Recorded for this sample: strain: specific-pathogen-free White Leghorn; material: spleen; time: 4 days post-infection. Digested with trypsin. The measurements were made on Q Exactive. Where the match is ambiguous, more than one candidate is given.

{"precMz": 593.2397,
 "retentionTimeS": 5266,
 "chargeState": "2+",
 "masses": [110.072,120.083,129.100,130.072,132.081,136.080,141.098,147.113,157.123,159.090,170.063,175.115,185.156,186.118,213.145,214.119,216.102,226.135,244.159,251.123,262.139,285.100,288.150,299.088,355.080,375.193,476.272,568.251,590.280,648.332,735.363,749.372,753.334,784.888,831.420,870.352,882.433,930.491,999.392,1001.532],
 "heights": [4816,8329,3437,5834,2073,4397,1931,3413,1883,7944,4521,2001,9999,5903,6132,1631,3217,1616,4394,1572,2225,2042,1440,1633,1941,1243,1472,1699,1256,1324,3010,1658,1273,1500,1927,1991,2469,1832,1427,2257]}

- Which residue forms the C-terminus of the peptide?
  Lysine, K.

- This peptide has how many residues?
  The peptide has 9 residues.

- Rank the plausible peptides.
  WENC(mmts)MTIDK [99%]

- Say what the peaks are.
  y1+ 147.113
y2+ 262.139
y4+ 476.272
y7+ 870.352
y8+ 999.392
y5-NH3+ 590.280
imm(W) 159.090

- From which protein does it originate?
  Alpha-L-fucosidase (FUCA2, E1BS94), residues 280 to 288.

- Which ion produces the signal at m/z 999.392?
  mz=999.392; ion=y8+; description=the last 8 residues (ENCMTIDK), charge 1+

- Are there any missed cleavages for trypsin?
  Zero missed sites.

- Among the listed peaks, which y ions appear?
  y1, y2, y4, y7 and y8.